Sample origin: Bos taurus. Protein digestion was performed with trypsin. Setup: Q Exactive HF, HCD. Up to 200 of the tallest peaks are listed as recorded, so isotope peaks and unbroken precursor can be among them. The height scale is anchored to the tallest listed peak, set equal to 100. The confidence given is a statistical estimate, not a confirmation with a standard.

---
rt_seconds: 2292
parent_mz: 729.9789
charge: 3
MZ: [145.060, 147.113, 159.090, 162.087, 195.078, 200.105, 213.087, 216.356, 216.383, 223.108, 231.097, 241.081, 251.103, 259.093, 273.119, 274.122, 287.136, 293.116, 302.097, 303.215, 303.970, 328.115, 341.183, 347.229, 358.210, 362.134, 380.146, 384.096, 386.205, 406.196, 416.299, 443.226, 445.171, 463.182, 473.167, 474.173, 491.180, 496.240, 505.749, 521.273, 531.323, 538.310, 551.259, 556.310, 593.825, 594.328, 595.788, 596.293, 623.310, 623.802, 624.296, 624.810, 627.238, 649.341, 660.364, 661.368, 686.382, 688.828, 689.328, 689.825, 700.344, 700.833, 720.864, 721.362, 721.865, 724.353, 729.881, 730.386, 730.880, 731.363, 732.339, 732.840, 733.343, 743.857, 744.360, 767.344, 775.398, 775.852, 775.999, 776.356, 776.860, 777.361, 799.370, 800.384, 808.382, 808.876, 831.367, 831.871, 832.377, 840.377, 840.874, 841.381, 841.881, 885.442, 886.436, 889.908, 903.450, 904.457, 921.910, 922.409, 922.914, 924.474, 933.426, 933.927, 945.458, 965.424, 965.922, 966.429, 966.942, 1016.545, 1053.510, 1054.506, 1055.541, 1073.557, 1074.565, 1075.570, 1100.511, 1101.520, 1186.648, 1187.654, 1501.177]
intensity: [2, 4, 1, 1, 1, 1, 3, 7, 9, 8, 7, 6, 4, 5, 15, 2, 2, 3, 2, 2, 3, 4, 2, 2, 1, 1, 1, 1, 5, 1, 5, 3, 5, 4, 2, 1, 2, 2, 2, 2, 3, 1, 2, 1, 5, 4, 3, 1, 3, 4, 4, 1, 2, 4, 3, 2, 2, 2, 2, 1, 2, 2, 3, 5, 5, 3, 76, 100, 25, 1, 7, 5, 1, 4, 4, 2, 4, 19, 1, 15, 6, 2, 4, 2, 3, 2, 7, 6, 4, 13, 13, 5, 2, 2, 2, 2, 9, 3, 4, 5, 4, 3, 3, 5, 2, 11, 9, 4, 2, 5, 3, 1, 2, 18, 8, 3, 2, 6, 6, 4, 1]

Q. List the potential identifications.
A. EESYESSGEHESLTM[+15.9949]ESLK (99%)

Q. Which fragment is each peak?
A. 147.113 y1, 347.229 y3, 623.310 y5, 724.353 y6, 924.474 y8, 1053.510 y9, 595.788 y10^2+, 688.828 y12^2+, 732.339 y13^2+, 775.852 y14^2+, 840.377 y15^2+, 921.910 y16^2+, 965.424 y17^2+, 259.093 b2, 700.344 y13-CH4SO^2+, 743.857 y14-CH4SO^2+, 767.344 y14-NH3^2+, 808.382 y15-CH4SO^2+, 831.367 y15-H2O^2+, 889.908 y16-CH4SO^2+, 933.426 y17-CH4SO^2+, 241.081 b2-H2O, 328.115 b3-H2O, 491.180 b4-H2O, 231.097 a2, 362.134 internal ESY-H2O, 380.146 internal ESY, 596.293 y10^2+ isotope, 689.328 y12^2+ isotope, 689.825 y12^2+ 2nd isotope, 732.840 y13^2+ isotope, 733.343 y13^2+ 2nd isotope, 744.360 y14-CH4SO^2+ isotope, 776.356 y14^2+ isotope, 776.860 y14^2+ 2nd isotope, 777.361 y14^2+ 3rd isotope, 808.876 y15-CH4SO^2+ isotope, 831.871 y15-H2O^2+ isotope, 832.377 y15-H2O^2+ 2nd isotope, 840.874 y15^2+ isotope, 841.381 y15^2+ 2nd isotope, 841.881 y15^2+ 3rd isotope, 922.409 y16^2+ isotope, 922.914 y16^2+ 2nd isotope, 933.927 y17-CH4SO^2+ isotope, 965.922 y17^2+ isotope, 966.429 y17^2+ 2nd isotope, 1054.506 y9 isotope